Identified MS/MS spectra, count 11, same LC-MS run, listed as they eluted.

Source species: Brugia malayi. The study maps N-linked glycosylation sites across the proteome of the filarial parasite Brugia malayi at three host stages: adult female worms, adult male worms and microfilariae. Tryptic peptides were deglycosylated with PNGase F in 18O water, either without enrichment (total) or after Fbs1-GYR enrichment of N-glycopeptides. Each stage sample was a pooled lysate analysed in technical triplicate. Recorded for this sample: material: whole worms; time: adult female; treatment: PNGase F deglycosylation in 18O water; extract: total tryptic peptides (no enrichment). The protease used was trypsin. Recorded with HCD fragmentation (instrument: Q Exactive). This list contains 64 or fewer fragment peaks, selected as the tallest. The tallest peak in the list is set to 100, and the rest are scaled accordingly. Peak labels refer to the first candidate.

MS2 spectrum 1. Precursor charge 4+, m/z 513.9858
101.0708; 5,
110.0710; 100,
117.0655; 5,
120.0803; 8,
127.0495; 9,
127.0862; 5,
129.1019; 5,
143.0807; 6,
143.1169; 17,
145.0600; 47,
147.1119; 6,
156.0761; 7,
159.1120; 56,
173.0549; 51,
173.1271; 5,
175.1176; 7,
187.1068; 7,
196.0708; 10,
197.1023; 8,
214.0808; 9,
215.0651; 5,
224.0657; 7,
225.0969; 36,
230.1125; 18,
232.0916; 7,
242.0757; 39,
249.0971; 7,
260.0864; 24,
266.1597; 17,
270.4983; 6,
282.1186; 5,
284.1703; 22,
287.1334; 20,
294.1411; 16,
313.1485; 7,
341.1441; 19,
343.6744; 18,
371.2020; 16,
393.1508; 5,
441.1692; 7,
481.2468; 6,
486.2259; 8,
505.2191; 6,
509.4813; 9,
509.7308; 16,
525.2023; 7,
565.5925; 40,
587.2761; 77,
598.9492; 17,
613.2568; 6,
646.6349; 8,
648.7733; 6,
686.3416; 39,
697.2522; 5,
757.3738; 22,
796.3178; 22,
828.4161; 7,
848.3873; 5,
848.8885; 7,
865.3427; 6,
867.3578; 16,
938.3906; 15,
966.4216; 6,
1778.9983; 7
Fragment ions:
147.1119: y1
284.1703: y2
371.2020: y3
486.2259: y4
587.2761: y5
294.1411: y5 2+
686.3416: y6
343.6744: y6 2+
757.3738: y7
828.4161: y8
565.5925: y17 3+
646.6349: y20 3+
173.0549: b2
260.0864: b3
613.2568: b13 2+
648.7733: b14 2+
129.1019: y1-H2O
266.1597: y2-H2O
242.0757: b3-H2O
341.1441: b4-H2O
145.0600: a2
232.0916: a3
509.4813: parent-H2O 4+
509.7308: parent-NH3 4+
143.0807: int(AA)
159.1120: int(SV-CO)
187.1068: int(SV)
197.1023: int(HS-CO)
225.0969: int(HS)
282.1186: int(HSG)
441.1692: int(TDSH)
110.0710: H immonium
Best hit: N[+0.9840]GSVDGNEHSGVAAAVTDSHK
ID confidence: 0.98

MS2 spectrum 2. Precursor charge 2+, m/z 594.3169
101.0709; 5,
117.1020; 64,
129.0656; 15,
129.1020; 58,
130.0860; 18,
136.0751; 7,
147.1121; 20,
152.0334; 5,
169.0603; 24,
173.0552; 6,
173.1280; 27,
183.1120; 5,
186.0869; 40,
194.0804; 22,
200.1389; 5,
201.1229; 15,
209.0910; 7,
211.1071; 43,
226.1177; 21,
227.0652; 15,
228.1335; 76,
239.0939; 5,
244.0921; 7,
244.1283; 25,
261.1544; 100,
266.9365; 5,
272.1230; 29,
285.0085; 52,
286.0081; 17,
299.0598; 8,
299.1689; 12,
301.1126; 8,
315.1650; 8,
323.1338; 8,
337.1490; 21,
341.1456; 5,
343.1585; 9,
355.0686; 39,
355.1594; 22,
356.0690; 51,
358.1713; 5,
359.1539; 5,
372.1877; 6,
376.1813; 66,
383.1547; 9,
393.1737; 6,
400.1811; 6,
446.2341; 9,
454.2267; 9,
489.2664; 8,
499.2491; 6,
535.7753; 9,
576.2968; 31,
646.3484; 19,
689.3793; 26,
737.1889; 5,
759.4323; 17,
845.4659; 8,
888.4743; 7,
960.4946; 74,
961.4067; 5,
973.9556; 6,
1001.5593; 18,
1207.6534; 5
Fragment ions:
147.1121: y1
261.1544: y2
376.1813: y3
489.2664: y4
576.2968: y5
689.3793: y6
845.4659: y8
960.4946: y9
228.1335: b2
343.1585: b3
400.1811: b4
499.2491: b5
129.1020: y1-H2O
130.0860: y1-NH3
244.1283: y2-NH3
358.1713: y3-H2O
359.1539: y3-NH3
535.7753: y10-H2O 2+
211.1071: b2-NH3
383.1547: b4-NH3
200.1389: a2
315.1650: a3
372.1877: a4
173.0552: int(DG)
173.1280: int(LS-CO)
183.1120: int(LS-H2O)
201.1229: int(LS)
244.0921: int(QD)
272.1230: int(DGV)
301.1126: int(QDG)
101.0709: Q immonium
Best hit: VQDGVLSIN[+0.9840]NK
ID confidence: 0.98

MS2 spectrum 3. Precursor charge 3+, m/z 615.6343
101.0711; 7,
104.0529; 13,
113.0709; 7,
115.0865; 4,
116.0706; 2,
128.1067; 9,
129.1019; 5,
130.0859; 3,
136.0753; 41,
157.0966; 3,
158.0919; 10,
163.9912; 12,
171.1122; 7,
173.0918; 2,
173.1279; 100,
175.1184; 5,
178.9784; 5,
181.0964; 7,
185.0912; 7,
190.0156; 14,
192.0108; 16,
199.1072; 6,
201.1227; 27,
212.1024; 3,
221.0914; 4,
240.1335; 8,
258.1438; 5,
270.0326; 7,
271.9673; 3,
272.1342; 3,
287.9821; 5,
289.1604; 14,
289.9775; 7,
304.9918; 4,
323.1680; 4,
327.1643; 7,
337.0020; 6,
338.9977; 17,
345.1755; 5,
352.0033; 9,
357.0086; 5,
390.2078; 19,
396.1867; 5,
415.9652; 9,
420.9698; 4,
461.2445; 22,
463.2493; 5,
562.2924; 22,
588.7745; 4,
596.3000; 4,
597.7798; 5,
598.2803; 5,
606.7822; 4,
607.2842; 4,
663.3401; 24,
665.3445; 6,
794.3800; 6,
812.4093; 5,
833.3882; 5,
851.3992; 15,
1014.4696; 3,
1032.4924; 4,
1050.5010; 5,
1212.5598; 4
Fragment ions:
175.1184: y1
289.1604: y3
390.2078: y4
461.2445: y5
562.2924: y6
663.3401: y7
794.3800: y8
851.3992: y9
1014.4696: y10
1212.5598: y12
606.7822: y12 2+
201.1227: b2
258.1438: b3
345.1755: b4
1050.5010: b11
158.0919: y1-NH3
272.1342: y3-NH3
323.1680: y7-H2O 2+
833.3882: y9-H2O
597.7798: y12-H2O 2+
240.1335: b3-H2O
327.1643: b4-H2O
812.4093: b9-H2O
1032.4924: b11-H2O
173.1279: a2
129.1019: int(VG-CO)
157.0966: int(VG)
171.1122: int(PT-CO)
173.0918: int(TA)
181.0964: int(PT-H2O)
185.0912: int(SP)
199.1072: int(PT)
221.0914: int(YG)
104.0529: M immonium
136.0753: Y immonium
598.2803: y12-H2O 2+ iso1
607.2842: y12 2+ iso1
Best hit: TVGSISSPTYGMTTATGGR isolated at M+1
ID confidence: 0.99

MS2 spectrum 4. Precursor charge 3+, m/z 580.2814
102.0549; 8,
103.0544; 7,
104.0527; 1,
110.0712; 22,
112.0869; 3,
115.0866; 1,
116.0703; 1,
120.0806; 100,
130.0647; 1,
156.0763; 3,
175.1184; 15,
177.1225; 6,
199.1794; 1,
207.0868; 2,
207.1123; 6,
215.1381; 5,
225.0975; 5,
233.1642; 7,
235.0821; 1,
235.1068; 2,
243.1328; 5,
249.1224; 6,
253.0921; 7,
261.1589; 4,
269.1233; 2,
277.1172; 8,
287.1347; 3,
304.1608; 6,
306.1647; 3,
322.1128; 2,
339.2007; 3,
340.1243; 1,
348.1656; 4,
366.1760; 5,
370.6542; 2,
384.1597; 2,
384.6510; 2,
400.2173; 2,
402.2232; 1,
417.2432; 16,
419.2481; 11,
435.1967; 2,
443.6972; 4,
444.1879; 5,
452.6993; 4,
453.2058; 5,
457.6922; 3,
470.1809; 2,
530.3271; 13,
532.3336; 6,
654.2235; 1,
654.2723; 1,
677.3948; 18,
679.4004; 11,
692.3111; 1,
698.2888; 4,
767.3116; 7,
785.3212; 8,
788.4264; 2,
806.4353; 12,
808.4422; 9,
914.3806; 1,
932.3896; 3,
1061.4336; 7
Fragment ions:
175.1184: y1
304.1608: y2
417.2432: y3
530.3271: y4
677.3948: y5
339.2007: y5 2+
806.4353: y6
366.1760: b3
453.2058: b4
698.2888: b6
785.3212: b7
932.3896: b8
1061.4336: b9
287.1347: y2-NH3
400.2173: y3-NH3
788.4264: y6-H2O
348.1656: b3-H2O
435.1967: b4-H2O
767.3116: b7-H2O
384.1597: b7-H2O 2+
384.6510: b7-NH3 2+
914.3806: b8-H2O
457.6922: b8-H2O 2+
207.0868: int(HS-H2O)
207.1123: int(SF-CO)
215.1381: int(LE-CO)
225.0975: int(HS)
233.1642: int(FL-CO)
235.1068: int(SF)
243.1328: int(LE)
249.1224: int(FE-CO)
253.0921: int(DH)
261.1589: int(FL)
277.1172: int(FE)
322.1128: int(DHS-H2O)
340.1243: int(DHS)
470.1809: int(HSMN)
102.0549: E immonium
104.0527: M immonium
110.0712: H immonium
112.0869: R-NH3 immonium
120.0806: F immonium
Best hit: IDHSMNSFEFLLER isolated at M+1
ID confidence: 0.99

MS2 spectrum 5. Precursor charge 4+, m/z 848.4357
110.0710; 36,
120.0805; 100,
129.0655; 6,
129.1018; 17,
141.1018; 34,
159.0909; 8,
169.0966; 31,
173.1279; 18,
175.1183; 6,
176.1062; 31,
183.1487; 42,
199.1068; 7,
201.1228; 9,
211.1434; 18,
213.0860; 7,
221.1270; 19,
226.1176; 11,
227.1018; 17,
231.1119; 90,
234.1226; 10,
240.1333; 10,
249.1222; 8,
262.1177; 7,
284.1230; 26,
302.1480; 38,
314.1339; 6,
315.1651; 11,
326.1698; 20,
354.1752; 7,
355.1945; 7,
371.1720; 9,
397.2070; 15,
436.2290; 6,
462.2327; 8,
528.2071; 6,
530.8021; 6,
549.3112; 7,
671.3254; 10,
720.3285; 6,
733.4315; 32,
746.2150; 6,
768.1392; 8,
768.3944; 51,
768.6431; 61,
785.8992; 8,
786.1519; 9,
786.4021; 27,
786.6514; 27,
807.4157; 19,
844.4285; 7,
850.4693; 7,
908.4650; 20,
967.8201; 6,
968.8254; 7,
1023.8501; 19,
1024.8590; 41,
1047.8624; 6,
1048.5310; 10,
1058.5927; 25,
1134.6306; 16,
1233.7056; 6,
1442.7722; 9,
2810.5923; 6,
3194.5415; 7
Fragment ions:
175.1183: y1
436.2290: y4
549.3112: y5
733.4315: y7
1058.5927: y10
1048.5310: y19 2+
967.8201: y26 3+
1023.8501: y28 3+
768.1392: y28 4+
785.8992: y29 4+
249.1222: b2
231.1119: b2-H2O
302.1480: b3-H2O
221.1270: a2
226.1176: int(PAG)
240.1333: int(APA)
262.1177: int(FGG)
284.1230: int(PEG)
326.1698: int(PID)
354.1752: int(PAGQ)
355.1945: int(EKP)
371.1720: int(C[+57.0215]PI)
397.2070: int(PIDA)
528.2071: int(PDWE)
110.0710: H immonium
120.0805: F immonium
159.0909: W immonium
768.3944: y28 4+ iso1
768.6431: y28 4+ iso2
786.1519: y29 4+ iso1
786.4021: y29 4+ iso2
786.6514: y29 4+ iso3
Best hit: FTAPAGQC[+57.0215]PIIHPDWEKPEGVPIDAIIFGGR isolated at M+2
ID confidence: 0.90

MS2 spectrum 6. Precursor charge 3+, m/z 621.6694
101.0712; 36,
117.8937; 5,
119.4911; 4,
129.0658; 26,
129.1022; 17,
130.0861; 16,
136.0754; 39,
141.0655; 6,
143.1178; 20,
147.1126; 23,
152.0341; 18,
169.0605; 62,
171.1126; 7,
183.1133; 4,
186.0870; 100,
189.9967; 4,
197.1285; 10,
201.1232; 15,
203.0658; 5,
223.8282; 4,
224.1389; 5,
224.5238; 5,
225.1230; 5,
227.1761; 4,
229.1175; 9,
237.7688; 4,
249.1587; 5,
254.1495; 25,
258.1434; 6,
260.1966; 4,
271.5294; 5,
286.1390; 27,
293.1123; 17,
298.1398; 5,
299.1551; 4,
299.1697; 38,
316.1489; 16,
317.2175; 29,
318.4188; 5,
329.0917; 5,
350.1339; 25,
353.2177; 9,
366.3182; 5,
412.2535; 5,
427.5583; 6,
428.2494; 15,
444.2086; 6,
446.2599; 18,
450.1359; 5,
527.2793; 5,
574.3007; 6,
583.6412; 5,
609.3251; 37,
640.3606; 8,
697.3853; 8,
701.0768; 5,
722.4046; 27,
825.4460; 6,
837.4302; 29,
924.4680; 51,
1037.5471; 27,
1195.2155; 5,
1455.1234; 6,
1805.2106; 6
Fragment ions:
147.1126: y1
260.1966: y2
317.2175: y3
446.2599: y4
609.3251: y5
722.4046: y6
837.4302: y7
924.4680: y8
1037.5471: y9
186.0870: b2
299.1697: b3
412.2535: b4
527.2793: b5
697.3853: b7
825.4460: b8
129.1022: y1-H2O
130.0861: y1-NH3
428.2494: y4-H2O
574.3007: y10-H2O 2+
169.0605: b2-NH3
143.1178: int(GL-CO)
171.1126: int(GL)
183.1133: int(LS-H2O)
201.1232: int(LS)
203.0658: int(SD)
227.1761: int(IL)
229.1175: int(LD)
286.1390: int(LDG)
293.1123: int(YE)
298.1398: int(LSD-H2O)
316.1489: int(LSD)
350.1339: int(YEG)
444.2086: int(QLSD)
101.0712: Q immonium
136.0754: Y immonium
Best hit: GQILDGLQLSDIYEGLK isolated at M+1
ID confidence: 0.99

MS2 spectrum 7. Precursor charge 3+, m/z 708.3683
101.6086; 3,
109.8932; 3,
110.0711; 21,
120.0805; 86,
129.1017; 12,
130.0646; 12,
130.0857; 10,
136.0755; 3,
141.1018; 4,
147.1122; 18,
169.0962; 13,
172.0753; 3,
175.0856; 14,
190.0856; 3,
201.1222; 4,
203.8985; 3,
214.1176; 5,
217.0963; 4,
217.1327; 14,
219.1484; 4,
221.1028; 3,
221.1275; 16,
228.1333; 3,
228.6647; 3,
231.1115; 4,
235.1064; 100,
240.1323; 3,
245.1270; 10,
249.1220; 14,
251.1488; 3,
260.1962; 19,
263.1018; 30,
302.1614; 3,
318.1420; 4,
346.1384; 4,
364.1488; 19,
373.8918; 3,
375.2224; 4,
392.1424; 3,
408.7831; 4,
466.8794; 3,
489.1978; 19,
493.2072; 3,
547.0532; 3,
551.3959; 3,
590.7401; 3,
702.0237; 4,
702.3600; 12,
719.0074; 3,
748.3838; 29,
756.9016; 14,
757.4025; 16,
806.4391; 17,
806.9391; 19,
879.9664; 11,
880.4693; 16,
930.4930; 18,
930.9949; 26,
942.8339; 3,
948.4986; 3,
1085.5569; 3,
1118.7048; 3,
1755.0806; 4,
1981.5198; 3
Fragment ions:
147.1122: y1
260.1962: y2
375.2224: y3
748.3838: y6
948.4986: y8
1085.5569: y9
756.9016: y13 2+
806.4391: y14 2+
879.9664: y15 2+
930.4930: y16 2+
263.1018: b2
364.1488: b3
129.1017: y1-H2O
130.0857: y1-NH3
346.1384: b3-H2O
493.2072: b4-H2O
235.1064: a2
702.0237: parent-H2O 3+
702.3600: parent-NH3 3+
201.1222: int(LS)
214.1176: int(VN)
217.1327: int(PF-CO)
221.1275: int(FT-CO)
228.1333: int(NL)
231.1115: int(FT-H2O)
245.1270: int(PF)
249.1220: int(FT)
251.1488: int(LH)
392.1424: int(FED)
489.1978: int(PFED)
110.0711: H immonium
120.0805: F immonium
757.4025: y13 2+ iso1
806.9391: y14 2+ iso1
880.4693: y15 2+ iso1
930.9949: y16 2+ iso1
Best hit: DFTFVNLSLHTVPFEDIK isolated at M+1
ID confidence: 0.99

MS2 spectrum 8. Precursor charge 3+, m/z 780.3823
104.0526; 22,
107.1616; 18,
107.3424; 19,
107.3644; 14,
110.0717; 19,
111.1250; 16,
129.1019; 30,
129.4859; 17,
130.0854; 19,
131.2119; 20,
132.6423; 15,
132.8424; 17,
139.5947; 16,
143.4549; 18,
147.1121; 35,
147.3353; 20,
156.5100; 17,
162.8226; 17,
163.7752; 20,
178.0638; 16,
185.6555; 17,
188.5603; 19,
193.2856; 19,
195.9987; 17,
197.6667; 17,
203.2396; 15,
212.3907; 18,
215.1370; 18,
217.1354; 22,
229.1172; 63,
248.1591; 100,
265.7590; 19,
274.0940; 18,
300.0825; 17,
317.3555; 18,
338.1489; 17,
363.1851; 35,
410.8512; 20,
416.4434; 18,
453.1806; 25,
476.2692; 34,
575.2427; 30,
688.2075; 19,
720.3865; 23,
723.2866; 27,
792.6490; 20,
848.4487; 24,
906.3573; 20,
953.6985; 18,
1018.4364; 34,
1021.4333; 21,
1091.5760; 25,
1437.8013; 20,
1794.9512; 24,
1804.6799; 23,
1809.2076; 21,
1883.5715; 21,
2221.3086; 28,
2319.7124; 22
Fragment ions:
147.1121: y1
248.1591: y2
363.1851: y3
476.2692: y4
720.3865: y6
848.4487: y7
453.1806: b7 2+
1018.4364: b8
575.2427: b9 2+
129.1019: y1-H2O
130.0854: y1-NH3
104.0526: M immonium
Best hit: MREEC[+57.0215]QALMVELQMLLDTK isolated at M+1
ID confidence: 0.99

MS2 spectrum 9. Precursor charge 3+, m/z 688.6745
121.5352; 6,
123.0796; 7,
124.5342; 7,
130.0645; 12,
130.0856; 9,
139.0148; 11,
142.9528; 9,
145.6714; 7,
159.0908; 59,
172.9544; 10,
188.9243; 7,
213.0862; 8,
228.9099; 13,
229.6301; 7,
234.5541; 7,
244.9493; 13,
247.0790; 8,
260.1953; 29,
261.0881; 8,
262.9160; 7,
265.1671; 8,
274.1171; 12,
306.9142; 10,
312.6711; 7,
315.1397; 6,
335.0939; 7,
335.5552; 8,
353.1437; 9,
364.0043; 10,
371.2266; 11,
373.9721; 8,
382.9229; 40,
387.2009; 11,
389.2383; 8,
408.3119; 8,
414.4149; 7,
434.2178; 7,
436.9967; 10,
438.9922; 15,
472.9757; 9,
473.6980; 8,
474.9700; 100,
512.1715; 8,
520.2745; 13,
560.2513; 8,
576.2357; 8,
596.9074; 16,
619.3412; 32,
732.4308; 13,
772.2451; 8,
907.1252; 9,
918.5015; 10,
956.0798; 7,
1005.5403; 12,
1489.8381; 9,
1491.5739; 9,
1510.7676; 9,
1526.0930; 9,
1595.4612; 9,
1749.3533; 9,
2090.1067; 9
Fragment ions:
260.1953: y2
389.2383: y3
520.2745: y4
619.3412: y5
732.4308: y6
918.5015: y7
1005.5403: y8
130.0856: y1-NH3
371.2266: y3-H2O
387.2009: int(LSW)
159.0908: W immonium
Best hit: IN[+0.9840]ETDPDGTLSWLVMELK isolated at M+2
ID confidence: 0.90

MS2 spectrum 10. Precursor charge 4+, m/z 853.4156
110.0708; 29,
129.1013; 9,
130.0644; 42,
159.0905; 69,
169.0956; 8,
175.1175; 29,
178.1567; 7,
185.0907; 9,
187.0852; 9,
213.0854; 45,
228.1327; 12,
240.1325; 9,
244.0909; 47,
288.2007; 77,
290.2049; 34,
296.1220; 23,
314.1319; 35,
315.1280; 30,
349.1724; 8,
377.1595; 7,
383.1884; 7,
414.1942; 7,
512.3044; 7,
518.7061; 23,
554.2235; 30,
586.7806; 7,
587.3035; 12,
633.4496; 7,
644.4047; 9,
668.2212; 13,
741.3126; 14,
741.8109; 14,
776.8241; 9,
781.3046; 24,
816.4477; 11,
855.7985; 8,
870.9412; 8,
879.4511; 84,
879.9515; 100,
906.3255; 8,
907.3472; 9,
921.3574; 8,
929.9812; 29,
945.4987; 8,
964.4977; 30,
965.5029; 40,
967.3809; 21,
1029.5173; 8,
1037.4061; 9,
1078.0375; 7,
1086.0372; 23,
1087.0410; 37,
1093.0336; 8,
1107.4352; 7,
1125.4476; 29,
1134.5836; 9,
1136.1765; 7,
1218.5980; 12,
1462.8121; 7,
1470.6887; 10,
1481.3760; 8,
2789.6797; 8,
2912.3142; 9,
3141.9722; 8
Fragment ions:
175.1175: y1
288.2007: y2
644.4047: y5
816.4477: y7
945.4987: y8
1218.5980: y10
879.4511: y15 2+
964.4977: y17 2+
1086.0372: y19 2+
668.2212: b6
781.3046: b7
967.3809: b8
1125.4476: b10
741.3126: b13 2+
776.8241: b14 2+
870.9412: y15-NH3 2+
518.7061: b9-H2O 2+
1107.4352: b10-H2O
554.2235: b10-H2O 2+
185.0907: int(PD-CO)
213.0854: int(PD)
228.1327: int(LN)
244.0909: int(NE)
296.1220: int(PDT-H2O)
314.1319: int(PDT)
315.1280: int(NEA)
383.1884: int(AVPD)
414.1942: int(NEAV)
110.0708: H immonium
159.0905: W immonium
741.8109: b13 2+ iso1
879.9515: y15 2+ iso1
Best hit: NADHDDLWSALNEAVPDTLLSWEGDKLDIR isolated at M+2
ID confidence: 0.90

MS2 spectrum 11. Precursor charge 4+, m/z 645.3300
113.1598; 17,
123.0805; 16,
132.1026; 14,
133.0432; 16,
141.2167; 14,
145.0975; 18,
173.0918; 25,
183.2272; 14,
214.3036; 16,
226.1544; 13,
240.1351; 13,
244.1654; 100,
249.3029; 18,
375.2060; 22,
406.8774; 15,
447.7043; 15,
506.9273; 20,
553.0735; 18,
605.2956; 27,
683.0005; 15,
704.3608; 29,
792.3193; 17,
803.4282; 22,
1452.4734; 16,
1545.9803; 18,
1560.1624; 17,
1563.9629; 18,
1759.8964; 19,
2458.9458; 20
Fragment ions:
244.1654: y2
375.2060: y3
605.2956: y5
704.3608: y6
803.4282: y7
173.0918: b2
226.1544: y2-H2O
145.0975: a2
133.0432: C(cam) immonium
Best hit: TALQDAAGVASLLATTEC[+57.0215]VVTEMPK isolated at M+2
ID confidence: 0.90